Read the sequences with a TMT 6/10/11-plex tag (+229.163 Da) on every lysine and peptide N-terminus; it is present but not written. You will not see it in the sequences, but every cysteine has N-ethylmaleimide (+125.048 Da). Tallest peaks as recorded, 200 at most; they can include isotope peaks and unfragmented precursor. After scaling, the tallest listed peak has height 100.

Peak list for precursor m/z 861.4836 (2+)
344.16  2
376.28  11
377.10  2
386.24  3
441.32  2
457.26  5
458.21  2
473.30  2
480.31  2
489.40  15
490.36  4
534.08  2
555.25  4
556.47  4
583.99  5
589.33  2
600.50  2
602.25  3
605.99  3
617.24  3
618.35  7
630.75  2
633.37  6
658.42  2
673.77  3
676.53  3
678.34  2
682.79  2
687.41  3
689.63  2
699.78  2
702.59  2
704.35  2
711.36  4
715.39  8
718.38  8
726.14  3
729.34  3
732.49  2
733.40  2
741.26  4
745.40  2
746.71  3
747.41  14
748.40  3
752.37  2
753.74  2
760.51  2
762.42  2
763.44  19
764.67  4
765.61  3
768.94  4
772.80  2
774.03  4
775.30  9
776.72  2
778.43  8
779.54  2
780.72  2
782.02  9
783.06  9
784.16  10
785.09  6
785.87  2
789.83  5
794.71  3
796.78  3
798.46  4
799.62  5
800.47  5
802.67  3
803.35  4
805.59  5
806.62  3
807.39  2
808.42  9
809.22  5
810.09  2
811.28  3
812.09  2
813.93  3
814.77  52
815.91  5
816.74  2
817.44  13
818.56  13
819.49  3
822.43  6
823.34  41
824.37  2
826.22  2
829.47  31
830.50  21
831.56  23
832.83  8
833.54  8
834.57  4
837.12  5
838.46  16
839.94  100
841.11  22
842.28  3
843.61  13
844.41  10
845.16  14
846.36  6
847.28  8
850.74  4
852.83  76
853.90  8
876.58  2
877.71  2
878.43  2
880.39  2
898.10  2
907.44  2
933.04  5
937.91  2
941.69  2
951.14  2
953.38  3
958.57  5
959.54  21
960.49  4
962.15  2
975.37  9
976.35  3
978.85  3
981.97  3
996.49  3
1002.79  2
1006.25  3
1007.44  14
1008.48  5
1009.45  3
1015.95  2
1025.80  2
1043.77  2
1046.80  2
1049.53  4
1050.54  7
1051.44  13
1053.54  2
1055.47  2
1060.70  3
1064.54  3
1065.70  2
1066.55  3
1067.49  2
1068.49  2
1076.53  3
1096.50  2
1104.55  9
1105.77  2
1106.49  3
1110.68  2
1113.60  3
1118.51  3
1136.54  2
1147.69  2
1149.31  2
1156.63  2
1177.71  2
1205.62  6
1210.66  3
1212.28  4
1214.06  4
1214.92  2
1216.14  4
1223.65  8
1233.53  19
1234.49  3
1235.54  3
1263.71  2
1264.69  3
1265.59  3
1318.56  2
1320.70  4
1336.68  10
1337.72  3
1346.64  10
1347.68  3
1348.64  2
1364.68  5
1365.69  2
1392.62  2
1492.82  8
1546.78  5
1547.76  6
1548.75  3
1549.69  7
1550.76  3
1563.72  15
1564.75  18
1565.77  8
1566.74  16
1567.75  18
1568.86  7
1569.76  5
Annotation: 376.28 is y1, 489.40 is y2, 618.35 is y3, 747.41 is y4, 1007.44 is y6, 1136.54 is y7, 1223.65 is y8, 1336.68 is y9, 386.24 is b1, 715.39 is b4, 975.37 is b6, 1104.55 is b7, 1233.53 is b8, 1346.64 is b9, 1118.51 is y7-H2O, 829.47 is b5-NH3, 687.41 is a4, 852.83 is prec-H2O++, 377.10 is y1 isotope, 490.36 is y2 isotope, 748.40 is y4 isotope, 830.50 is b5-NH3 isotope, 976.35 is b6 isotope, 1008.48 is y6 isotope, 1234.49 is b8 isotope, 1337.72 is y9 isotope, 1347.68 is b9 isotope
Peptide: RISEMEEELK, confident
PTMs: only the fixed ones
Precursor mass error: +5.3 ppm
Backbone bonds with an ion: 8 of 9
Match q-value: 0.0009
Protein: Protein phosphatase 1 regulatory subunit 12A (Ppp1r12a, Q9DBR7)
Residues: 992-1001
Species: Mus musculus
Order taken from the database: M5-E6

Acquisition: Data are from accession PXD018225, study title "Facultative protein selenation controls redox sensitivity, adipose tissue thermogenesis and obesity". The sample originates from Mus musculus. Peptides were generated by digestion with trypsin. Acquired on LTQ Orbitrap Velos with CID. Fragment m/z values are accurate only to about 0.5.